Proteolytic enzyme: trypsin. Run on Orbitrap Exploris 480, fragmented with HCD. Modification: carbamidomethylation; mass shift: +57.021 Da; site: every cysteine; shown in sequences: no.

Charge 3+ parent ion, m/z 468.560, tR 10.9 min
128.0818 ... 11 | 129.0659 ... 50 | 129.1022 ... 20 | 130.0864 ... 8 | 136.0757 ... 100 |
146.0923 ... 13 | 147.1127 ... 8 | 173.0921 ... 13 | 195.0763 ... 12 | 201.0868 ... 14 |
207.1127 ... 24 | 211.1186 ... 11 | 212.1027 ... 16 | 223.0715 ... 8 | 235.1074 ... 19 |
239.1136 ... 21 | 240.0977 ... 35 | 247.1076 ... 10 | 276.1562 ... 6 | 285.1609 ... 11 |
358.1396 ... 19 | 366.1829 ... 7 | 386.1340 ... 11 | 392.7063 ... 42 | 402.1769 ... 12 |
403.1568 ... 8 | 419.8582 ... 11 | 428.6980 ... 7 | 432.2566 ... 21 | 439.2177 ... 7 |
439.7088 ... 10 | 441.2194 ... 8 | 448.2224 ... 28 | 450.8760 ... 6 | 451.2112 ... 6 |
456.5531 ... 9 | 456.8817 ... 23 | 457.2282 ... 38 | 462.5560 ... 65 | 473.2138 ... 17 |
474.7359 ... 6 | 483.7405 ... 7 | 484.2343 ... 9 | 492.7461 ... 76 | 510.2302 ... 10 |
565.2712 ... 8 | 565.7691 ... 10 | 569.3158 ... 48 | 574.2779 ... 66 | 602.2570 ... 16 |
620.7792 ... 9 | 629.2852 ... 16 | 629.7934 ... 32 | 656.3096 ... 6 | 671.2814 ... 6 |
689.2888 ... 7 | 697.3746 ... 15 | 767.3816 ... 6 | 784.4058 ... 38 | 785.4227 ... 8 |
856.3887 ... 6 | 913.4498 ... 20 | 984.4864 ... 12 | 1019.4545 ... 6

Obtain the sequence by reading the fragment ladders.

The precursor at m/z 468.560, charge 3+, has a neutral mass of 1402.658 Da.

The y ions, taken from the C-terminus, build up from water plus a proton (19.018):
y1 147.1127: +128.0949 = K
y2 276.1562: +129.0435 = E
y3 432.2566: +156.1004 = R
y4 569.3158: +137.0592 = H
y5 697.3746: +128.0588 = Q
y6 784.4058: +87.0312 = S
y7 913.4498: +129.0440 = E
y8 984.4864: +71.0366 = A
MH+ - last y ion: 419.18 = a stretch that the mass alone does not identify

What the steps support is (419.18 Da)AESQHREK; they leave the rest open.

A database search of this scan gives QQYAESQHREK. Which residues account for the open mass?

419.18 = QQY (calculated 419.180)
Peptide mass: 1402.659 Da (calculated).

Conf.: firm, 99%
Ions assigned:
  147.1127 y1
  276.1562 y2
  432.2566 y3
  569.3158 y4
  285.1609 y4^2
  697.3746 y5
  784.4058 y6
  392.7063 y6^2
  913.4498 y7
  457.2282 y7^2
  984.4864 y8
  492.7461 y8^2
  574.2779 y9^2
  629.2852 b10^2
  129.1022 y1-H2O
  130.0864 y1-NH3
  767.3816 y6-NH3
  448.2224 y7-H2O^2
  483.7405 y8-H2O^2
  484.2343 y8-NH3^2
  565.2712 y9-H2O^2
  565.7691 y9-NH3^2
  629.7934 y10-NH3^2
  239.1136 b2-H2O
  240.0977 b2-NH3
  402.1769 b3-H2O
  403.1568 b3-NH3
  473.2138 b4-H2O
  602.2570 b5-H2O
  689.2888 b6-H2O
  462.5560 p-H2O^3
  173.0921 int. AE-CO
  201.0868 int. AE
  207.1127 int. YA-CO
  235.1074 int. YA
  136.0757 imm. Y